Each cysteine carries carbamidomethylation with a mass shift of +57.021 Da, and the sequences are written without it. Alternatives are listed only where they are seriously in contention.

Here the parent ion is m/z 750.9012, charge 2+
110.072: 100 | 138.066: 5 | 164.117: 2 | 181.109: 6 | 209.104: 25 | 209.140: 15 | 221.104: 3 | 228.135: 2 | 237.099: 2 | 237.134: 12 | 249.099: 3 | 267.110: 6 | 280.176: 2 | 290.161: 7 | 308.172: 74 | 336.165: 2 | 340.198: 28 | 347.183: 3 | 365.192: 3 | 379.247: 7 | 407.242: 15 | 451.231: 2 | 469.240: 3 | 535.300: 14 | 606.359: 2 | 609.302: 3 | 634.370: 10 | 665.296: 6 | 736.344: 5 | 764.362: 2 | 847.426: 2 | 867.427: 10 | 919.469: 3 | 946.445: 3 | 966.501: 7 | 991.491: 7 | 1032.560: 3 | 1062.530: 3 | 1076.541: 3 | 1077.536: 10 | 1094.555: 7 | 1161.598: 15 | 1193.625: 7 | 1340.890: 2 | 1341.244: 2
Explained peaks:
110.072,Imm-H
181.109,internal AH-CO
209.104,internal AH
209.140,internal HV-CO
228.135,internal VQ
237.134,internal HV
249.099,internal EH-H2O
267.110,internal EH
280.176,a3
290.161,b3-H2O
308.172,b3
340.198,y3
365.192,internal HVQ
379.247,a4
407.242,b4
451.231,y4-H2O
469.240,y4
535.300,b5
634.370,b6
867.427,y8
919.469,b9
966.501,y9
1032.560,b10
1076.541,y10-H2O
1077.536,y10-NH3
1094.555,y10
1161.598,b11
1193.625,y11
Candidates:
- VAHVQVGNNLEHAL: 99%
Monoisotopic mass: 1499.7845 Da
Organism: Bacillus subtilis
Precursor neutral mass: 1499.788 Da

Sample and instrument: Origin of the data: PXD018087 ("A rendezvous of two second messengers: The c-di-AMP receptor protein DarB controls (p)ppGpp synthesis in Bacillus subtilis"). The sample comes from Bacillus subtilis subsp. subtilis str. 168. The study sought binding partners of the c-di-AMP receptor protein DarB in Bacillus subtilis. His-tagged DarB immobilised on a Ni-NTA column was incubated with B. subtilis crude extract, with an empty vector column as control. In vivo, Strep-tagged DarB or an empty vector was enriched from cells grown at low or high potassium, and co-eluting proteins were identified by LC-MS/MS of gel bands. Sample conditions: strain: 168; material: affinity pull-down eluate; extract: SDS-PAGE gel band, in-gel trypsin digest. Enzyme used for proteolysis: trypsin. Fragmentation was carried out by HCD.